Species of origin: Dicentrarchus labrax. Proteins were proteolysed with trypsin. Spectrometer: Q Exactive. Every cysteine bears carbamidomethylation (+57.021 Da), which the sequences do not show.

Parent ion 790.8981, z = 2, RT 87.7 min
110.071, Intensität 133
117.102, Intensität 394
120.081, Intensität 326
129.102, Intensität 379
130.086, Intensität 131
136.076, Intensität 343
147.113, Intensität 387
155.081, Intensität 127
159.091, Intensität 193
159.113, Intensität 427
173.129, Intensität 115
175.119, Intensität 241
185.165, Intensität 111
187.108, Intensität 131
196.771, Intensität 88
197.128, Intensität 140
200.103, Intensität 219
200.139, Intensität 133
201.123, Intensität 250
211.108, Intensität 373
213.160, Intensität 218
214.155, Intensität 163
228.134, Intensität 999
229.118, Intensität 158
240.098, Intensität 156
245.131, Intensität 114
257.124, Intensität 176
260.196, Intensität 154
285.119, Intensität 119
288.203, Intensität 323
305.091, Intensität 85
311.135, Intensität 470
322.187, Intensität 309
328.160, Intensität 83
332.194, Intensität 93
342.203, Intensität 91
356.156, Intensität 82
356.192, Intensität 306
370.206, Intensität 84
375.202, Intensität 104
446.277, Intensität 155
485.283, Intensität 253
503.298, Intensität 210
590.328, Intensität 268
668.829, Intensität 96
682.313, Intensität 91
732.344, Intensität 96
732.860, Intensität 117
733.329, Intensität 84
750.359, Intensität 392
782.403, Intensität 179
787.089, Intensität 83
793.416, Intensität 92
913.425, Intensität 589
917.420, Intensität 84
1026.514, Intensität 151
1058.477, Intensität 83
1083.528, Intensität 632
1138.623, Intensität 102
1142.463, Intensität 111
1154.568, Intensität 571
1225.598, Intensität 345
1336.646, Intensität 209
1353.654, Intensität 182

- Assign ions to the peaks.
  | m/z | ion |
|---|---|
| 147.11 | y1 +K |
| 260.20 | y2 +L |
| 446.28 | y3 +W |
| 503.30 | y4 +G |
| 590.33 | y5 +S |
| 750.36 | y6 +C |
| 913.43 | y7 +Y |
| 1026.51 | y8 +L |
| 1083.53 | y9 +G |
| 1154.57 | y10 +A |
| 1225.60 | y11 +A |
| 1353.65 | y12 +Q |
| 228.13 | b2 +VQ |
| 356.19 | b3 +Q |
| 129.10 | y1-H2O |
| 130.09 | y1-NH3 |
| 485.28 | y4-H2O |
| 732.34 | y6-H2O |
| 733.33 | y6-NH3 |
| 1336.65 | y12-NH3 |
| 668.83 | y12-NH3(2+) |
| 732.86 | y13-NH3(2+) |
| 211.11 | b2-NH3 |
| 200.14 | a2 |
| 200.10 | int QA |
| 257.12 | int QQ |
| 305.09 | int CSG |
| 328.16 | int QQA |
| 136.08 | Y immonium |
| 159.09 | W immonium |

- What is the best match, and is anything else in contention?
  VQQAAGLYCSGWLK (99%)

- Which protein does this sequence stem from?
  NADPH:adrenodoxin oxidoreductase, mitochondrial (fdxr, A0A8C4DV11), residues 395 to 408.

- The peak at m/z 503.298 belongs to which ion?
  That peak, m/z 503.298, is y4: the last 4 residues (GWLK), charge 1+.

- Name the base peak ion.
  Assignment for m/z 228.134: b2, i.e. the first 2 residues (VQ), charge 1+.

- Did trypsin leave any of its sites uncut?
  It has none.